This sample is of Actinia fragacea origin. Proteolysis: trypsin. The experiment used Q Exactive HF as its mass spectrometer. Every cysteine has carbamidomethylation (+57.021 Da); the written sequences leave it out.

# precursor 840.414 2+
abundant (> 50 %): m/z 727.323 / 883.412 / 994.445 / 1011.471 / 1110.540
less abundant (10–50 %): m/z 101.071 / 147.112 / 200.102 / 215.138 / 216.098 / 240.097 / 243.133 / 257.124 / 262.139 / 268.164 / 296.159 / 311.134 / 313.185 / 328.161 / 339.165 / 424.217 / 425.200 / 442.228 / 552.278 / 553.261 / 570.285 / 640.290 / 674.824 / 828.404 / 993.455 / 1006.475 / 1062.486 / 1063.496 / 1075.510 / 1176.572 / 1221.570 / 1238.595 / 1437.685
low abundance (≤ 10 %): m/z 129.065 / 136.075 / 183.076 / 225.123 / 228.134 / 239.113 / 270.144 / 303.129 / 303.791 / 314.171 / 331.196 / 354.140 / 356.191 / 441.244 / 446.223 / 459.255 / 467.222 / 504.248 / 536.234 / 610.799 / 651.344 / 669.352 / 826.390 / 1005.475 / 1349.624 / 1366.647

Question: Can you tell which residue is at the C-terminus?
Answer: Residue: lysine (K).

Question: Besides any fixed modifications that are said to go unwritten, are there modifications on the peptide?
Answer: Negative.

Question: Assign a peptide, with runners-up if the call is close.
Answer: ELAQQVQGVSSQYDK
Assignment confidence: 0.99

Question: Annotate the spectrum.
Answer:
immonium Q	101.071
immonium Y	136.075
y1	147.112
int AQ	200.102
a2	215.138
int SQ	216.098
b2-H2O	225.123
int QV	228.134
b2	243.133
int QQ	257.124
y2	262.139
b3-H2O	296.159
int SSQ	303.129
int LAQ	313.185
b3	314.171
int AQQ	328.161
int QQV	356.191
b4-H2O	424.217
y3	425.200
int LAQQ	441.244
b4	442.228
y4-NH3	536.234
b5-H2O	552.278
y4	553.261
b5	570.285
y11-H2O^2	610.799
y5	640.290
b6-H2O	651.344
b6	669.352
y12-H2O^2	674.824
y6	727.323
y7	826.390
y8	883.412
y9-H2O	993.455
y9-NH3	994.445
y9	1011.471
y10	1110.540
y11-NH3	1221.570
y11	1238.595
y12-NH3	1349.624
y12	1366.647
y13	1437.685

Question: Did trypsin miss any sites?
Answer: No site was missed.

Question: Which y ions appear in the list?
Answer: y1, y2, y3, y4, y5, y6, y7, y8, y9, y10, y11, y12 and y13.